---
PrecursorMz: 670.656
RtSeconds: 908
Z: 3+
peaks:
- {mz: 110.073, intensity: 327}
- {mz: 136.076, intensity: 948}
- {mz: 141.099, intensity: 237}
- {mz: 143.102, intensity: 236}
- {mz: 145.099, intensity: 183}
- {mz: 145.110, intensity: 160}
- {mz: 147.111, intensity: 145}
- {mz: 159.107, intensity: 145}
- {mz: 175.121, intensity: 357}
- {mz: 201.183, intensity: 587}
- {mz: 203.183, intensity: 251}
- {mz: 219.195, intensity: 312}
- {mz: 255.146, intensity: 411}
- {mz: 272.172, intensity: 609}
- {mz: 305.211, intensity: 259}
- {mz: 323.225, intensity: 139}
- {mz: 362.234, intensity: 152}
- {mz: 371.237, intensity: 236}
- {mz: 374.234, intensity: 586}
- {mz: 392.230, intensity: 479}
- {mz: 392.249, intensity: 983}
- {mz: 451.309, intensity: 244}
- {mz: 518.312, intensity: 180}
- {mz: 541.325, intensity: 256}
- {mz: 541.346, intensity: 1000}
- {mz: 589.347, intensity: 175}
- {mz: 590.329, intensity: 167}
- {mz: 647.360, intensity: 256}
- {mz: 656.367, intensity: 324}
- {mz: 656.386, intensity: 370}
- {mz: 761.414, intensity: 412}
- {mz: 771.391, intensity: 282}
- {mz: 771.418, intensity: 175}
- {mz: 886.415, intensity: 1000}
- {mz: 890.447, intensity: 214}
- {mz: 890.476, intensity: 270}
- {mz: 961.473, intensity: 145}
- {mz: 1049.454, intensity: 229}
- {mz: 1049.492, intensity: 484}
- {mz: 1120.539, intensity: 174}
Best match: [+304.2054]-SPTGNEAYN[+0.9840]DN[+0.9840]GLVPR
Confidence: high
Explained intensity: 57%
Bonds covered: 12 of 15
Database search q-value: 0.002
Measured neutral mass: 2008.946 Da
What each peak is:
ion	m/z
y8	886.415
y5	541.346
b1	392.249
Y immonium	136.076
y2	272.172
y9	1049.492
b5	761.414
y2-NH3	255.146
y1	175.121
y6	656.367
y7	771.391
intact tag	305.211
b4	647.360
y3	371.237
b6	890.447
y10	1120.539
b7	961.473

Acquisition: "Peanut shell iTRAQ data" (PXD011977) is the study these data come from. Organism: Arachis hypogaea. Experimental condition: run type: fraction series; material: shell; extract: high-pH reversed-phase peptide fraction; itraq channels: mixed treatment conditions. Proteolytic enzyme: trypsin. The spectra were recorded on TripleTOF 5600.